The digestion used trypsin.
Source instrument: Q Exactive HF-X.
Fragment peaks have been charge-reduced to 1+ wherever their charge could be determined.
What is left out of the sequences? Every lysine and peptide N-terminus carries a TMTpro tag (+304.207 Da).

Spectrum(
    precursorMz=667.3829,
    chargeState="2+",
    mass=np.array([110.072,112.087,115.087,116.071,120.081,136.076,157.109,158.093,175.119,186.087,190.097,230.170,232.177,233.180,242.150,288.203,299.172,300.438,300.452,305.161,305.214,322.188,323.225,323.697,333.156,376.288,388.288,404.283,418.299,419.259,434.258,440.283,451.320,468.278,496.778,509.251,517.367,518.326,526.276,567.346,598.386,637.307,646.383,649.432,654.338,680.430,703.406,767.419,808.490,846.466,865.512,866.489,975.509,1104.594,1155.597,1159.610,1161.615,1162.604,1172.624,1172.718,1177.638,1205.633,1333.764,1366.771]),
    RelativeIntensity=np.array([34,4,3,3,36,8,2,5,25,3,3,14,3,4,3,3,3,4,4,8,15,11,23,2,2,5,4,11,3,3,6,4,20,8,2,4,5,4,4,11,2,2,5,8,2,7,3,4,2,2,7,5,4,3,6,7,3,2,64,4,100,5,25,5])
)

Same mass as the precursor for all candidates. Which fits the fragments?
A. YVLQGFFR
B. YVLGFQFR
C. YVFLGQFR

Which one? A, YVLQGFFR.

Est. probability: 99%
Peaks accounted for: 112.09 (imm. R-NH3), 120.08 (imm. F), 136.08 (imm. Y), 157.11 (y1-H2O), 158.09 (y1-NH3), 175.12 (y1), 299.17 (internal LQG), 305.16 (y2-NH3), 305.21 (intact tag), 322.19 (y2), 333.16 (internal QGF), 440.28 (a1), 468.28 (b1), 509.25 (y4-NH3), 526.28 (y4), 567.35 (b2), 637.31 (y5-NH3), 654.34 (y5), 680.43 (b3), 767.42 (y6), 808.49 (b4), 865.51 (b5), 866.49 (y7), 1333.76 (precursor)